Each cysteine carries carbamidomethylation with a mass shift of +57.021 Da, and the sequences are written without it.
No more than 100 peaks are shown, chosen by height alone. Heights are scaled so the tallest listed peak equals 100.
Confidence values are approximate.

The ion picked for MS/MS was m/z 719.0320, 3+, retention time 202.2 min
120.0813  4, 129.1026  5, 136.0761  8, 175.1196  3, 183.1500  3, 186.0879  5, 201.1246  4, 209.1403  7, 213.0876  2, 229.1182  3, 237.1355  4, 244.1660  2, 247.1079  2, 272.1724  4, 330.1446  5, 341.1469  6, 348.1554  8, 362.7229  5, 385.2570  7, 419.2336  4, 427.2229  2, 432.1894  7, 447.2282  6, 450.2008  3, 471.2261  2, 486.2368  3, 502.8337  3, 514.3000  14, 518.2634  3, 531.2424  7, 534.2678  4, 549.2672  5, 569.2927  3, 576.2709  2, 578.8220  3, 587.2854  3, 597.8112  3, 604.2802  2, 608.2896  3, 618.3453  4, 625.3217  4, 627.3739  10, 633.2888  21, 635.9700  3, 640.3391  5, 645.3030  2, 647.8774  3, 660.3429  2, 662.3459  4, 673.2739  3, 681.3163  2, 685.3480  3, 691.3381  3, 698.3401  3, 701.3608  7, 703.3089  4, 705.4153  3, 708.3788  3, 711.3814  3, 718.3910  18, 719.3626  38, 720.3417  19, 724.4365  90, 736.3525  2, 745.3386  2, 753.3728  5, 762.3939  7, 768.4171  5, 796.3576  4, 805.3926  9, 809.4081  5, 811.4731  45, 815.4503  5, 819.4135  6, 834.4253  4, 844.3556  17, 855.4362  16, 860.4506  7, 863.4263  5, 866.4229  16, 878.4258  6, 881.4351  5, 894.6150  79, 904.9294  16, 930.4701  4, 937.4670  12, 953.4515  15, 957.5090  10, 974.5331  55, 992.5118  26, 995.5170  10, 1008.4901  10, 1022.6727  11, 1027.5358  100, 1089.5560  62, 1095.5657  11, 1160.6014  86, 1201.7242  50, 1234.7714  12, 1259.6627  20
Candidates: {"GQYTVPSYVADYSPIEIPR": "confident"}
PTMs: none
Formula: C99H147N23O31
Monoisotopic mass: 2154.0633 Da
Precursor error: +5.0 ppm
Share of listed intensity explained: 40%
Bonds covered: 13 of 18
Neutral mass: 2154.074 Da
Order not fixed by the main ion series: G1-Q2, Y3-T4, P6-Y8, P14-I15
Identified fragments: 724.44 (y6) | 1160.60 (y10) | 1089.56 (y9) | 974.53 (y8) | 811.47 (y7) | 633.29 (int PSYVAD) | 1259.66 (y11) | 514.30 (y4) | 957.51 (y8-NH3) | 136.08 (Y immonium) | 348.16 (int PSY) | 432.19 (b4-H2O) | 385.26 (y3) | 447.23 (int VPSY) | 186.09 (b2) | 362.72 (y6++) | 549.27 (b5) | 330.14 (int PSY-H2O) | 272.17 (y2) | 175.12 (y1) | 518.26 (int PSYVA) | 450.20 (b4) | 427.22 (int SPIE)

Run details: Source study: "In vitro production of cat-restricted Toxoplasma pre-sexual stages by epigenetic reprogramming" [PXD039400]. Species in the dataset: Homo sapiens and Toxoplasma gondii RH. Sample details: strain: RH AP2XII-1 mAID / AP2XI-2 mAID; material: infected human foreskin fibroblast cells; genotype: AP2XII-1 and AP2XI-2 conditional double knockdown (auxin-inducible degron); treatment: indole-3-acetic acid (AP2 depletion); time: 48 h; medium: DMEM with 10% fetal bovine serum. Proteins were cut into peptides with trypsin. The experiment used Q Exactive HF as its mass spectrometer.